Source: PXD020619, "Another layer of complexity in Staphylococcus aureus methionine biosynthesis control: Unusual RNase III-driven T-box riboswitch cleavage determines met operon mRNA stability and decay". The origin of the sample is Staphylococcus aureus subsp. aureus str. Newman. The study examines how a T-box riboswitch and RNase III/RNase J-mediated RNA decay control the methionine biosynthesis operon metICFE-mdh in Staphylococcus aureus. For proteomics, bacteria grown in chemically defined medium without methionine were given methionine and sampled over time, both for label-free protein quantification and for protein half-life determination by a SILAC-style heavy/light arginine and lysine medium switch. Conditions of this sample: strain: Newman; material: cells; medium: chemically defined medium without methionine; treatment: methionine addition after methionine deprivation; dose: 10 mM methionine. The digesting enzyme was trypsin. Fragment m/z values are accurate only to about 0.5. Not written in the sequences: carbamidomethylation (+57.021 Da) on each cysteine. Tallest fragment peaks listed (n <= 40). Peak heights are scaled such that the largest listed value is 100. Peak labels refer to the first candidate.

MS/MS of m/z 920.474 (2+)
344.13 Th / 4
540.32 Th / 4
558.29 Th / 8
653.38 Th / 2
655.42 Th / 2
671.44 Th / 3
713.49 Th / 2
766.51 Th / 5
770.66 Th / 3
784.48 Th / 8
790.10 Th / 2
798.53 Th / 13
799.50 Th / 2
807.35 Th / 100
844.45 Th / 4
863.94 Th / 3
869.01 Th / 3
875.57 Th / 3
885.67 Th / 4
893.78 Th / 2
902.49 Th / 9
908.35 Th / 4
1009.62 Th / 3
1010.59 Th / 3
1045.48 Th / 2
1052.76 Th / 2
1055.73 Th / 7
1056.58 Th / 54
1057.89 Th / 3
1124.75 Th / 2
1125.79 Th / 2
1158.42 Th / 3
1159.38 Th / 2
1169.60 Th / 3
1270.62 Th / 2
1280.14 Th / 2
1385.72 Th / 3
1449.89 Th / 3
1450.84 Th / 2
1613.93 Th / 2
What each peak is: b6-H2O = 653.38; b6 = 671.44; b7-H2O = 766.51; b7 = 784.48; y14-H2O++ = 798.53; y14++ = 807.35; y7 = 844.45; y15++ = 863.94; y9 = 1056.58; y10 = 1169.60; y11 = 1270.62; y12 = 1385.72
Match: LIPMDTIPDNLNSFNK[+8.0142] 0.90
PTMs: a heavy SILAC label on K16 | Intensity explained: 70% | Bond coverage: 7 of 15 | Taxon: Staphylococcus aureus | Precursor neutral mass: 1838.933 Da | Residues the ladder does not order: P3-M4, P8-D9, N10-K16